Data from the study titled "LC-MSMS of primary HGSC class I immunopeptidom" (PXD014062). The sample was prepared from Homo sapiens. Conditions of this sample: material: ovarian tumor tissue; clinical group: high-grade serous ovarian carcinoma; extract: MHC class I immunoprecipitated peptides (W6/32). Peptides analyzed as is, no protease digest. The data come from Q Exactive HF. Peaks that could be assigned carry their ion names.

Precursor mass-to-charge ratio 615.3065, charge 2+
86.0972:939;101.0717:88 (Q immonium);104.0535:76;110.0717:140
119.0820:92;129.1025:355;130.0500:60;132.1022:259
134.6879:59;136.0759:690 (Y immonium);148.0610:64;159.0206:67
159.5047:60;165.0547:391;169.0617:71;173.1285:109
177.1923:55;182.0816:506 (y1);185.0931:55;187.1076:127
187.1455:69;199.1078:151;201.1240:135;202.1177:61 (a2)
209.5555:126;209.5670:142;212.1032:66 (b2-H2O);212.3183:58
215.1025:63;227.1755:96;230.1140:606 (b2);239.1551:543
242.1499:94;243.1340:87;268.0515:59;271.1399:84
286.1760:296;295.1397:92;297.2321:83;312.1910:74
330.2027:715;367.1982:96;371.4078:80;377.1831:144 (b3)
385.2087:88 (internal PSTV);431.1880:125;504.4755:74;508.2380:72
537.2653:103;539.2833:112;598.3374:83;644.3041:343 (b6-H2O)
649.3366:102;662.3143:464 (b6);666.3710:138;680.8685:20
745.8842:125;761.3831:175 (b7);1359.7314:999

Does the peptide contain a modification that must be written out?
None to report.

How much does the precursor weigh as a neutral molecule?
1228.598 Da [(m/z − 1.00728) × 2].

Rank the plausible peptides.
TQFPSTVSTVY
Assignment confidence: 99%

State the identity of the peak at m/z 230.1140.
The signal at m/z 230.1140 corresponds to b2, namely the first 2 residues (TQ), charge 1+.